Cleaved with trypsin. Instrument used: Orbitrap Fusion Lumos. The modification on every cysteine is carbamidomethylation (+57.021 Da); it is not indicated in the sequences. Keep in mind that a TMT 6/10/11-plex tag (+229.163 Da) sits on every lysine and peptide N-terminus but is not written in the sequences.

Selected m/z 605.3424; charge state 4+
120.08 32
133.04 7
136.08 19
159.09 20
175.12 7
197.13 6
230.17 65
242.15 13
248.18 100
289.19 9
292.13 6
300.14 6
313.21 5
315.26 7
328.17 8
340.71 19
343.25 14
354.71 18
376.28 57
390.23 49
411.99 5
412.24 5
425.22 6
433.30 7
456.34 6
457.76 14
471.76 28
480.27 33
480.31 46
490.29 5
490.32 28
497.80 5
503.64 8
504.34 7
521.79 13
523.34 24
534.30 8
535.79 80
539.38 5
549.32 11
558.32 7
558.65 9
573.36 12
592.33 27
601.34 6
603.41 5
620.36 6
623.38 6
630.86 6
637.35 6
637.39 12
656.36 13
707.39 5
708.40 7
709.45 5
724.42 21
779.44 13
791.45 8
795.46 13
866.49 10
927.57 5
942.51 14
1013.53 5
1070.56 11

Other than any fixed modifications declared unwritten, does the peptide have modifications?
No, nothing to report.

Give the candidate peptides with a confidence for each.
#1 IHPMAYQLQLQAASNFK	high, 99%

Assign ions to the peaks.
535.79 (b7++) | 230.17 (cleaved tag) | 376.28 (y1) | 390.23 (b5++) | 480.31 (b2) | 120.08 (immonium F) | 471.76 (b6++) | 592.33 (b8++) | 523.34 (y2) | 724.42 (y4) | 136.08 (immonium Y) | 354.71 (b4++) | 343.25 (b1) | 942.51 (b6) | 795.46 (y5) | 656.36 (b9++) | 242.15 (internal QL) | 779.44 (b5) | 637.39 (y3) | 1070.56 (b7) | 866.49 (y6) | 289.19 (b3++) | 708.40 (b4) | 315.26 (a1) | 620.36 (y3-NH3) | 292.13 (internal YQ) | 300.14 (internal PMA) | 1013.53 (b16-NH3++) | 707.39 (y4-NH3)

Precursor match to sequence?
Theoretical m/z = 605.3397, thus error = +4.5 ppm.

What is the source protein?
Casein kinase II subunit beta (Csnk2b, P67871), residues 192 to 208.

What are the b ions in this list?
b1, b2, b3, b4, b5, b6, b7, b8 and b9.